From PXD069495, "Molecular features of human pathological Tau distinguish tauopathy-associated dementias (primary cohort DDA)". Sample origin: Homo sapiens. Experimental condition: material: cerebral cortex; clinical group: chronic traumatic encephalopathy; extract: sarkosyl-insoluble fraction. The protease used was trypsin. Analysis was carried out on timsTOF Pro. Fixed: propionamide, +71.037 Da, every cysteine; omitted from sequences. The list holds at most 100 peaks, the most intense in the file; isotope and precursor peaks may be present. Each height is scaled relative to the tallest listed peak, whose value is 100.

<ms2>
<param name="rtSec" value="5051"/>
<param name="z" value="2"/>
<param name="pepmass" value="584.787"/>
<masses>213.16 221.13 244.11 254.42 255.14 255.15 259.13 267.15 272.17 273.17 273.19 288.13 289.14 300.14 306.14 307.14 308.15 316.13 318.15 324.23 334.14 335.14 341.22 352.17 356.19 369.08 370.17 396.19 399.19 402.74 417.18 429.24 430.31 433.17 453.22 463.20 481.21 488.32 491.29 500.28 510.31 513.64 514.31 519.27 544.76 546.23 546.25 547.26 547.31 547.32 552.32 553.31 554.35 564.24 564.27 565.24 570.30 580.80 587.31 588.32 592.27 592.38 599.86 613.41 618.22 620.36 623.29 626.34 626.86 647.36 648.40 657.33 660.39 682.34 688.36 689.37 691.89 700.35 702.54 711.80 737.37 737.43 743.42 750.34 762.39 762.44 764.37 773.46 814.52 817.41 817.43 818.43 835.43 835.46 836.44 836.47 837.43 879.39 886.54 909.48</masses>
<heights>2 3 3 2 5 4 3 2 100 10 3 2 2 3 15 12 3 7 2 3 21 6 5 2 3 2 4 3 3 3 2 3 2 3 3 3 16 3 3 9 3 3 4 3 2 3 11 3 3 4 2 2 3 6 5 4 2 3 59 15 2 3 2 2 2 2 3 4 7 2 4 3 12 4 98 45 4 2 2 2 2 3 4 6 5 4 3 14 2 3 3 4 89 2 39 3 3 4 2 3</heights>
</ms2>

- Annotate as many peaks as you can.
  272.17: y2, 500.28: y4, 587.31: y5, 688.36: y6, 835.43: y7, 334.14: b3, 481.21: b4, 255.14: y2-NH3, 370.17: y3-NH3, 817.43: y7-H2O, 316.13: b3-H2O, 463.20: b4-H2O, 564.24: b5-H2O, 764.37: b7-H2O, 879.39: b8-H2O, 306.14: a3, 352.17: int(GFF), 396.19: int(FFT), 335.14: b3 13C, 588.32: y5 13C, 689.37: y6 13C, 836.44: y7 13C, 837.43: y7 13C2

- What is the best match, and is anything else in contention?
  [Acetyl]-SGFFTSLDPR - 99%

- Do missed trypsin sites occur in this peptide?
  It has none.

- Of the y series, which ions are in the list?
  y2, y4, y5, y6 and y7.

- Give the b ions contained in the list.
  b3 and b4.

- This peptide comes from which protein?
  Solute carrier family 7 member 14 (SLC7A14, Q8TBB6), residues 2 to 11.